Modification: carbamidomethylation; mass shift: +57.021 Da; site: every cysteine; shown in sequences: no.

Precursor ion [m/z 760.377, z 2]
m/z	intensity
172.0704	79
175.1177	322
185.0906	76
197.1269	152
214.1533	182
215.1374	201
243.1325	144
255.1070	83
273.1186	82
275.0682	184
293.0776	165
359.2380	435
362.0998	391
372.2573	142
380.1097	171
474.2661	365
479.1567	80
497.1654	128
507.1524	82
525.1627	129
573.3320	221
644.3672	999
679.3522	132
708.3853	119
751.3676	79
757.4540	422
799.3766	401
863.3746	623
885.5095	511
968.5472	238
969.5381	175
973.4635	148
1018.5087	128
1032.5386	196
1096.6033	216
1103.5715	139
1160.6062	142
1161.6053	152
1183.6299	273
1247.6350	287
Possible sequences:
#1 NGTSGAM(ox)QIAVDAIR - 99%
Mods: oxidation on M7; Calculated mass: 1518.7460 Da; Share of listed intensity explained: 57%; Bonds covered: 12 of 14; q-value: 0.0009; Precursor neutral mass: 1518.739 Da
Fragment assignments:
y1	175.1177
y3	359.2380
y4	474.2661
y5	573.3320
y6	644.3672
y7	757.4540
y8	885.5095
y9	1032.5386
y10	1103.5715
y11	1160.6062
y12	1247.6350
b2	172.0704
b3	273.1186
y9-CH4SO	968.5472
y11-CH4SO	1096.6033
y12-CH4SO	1183.6299
b3-H2O	255.1070
p-H2O^2	751.3676
y11 isotope	1161.6053

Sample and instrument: Digestion enzyme: trypsin. The instrument in this experiment was Q Exactive.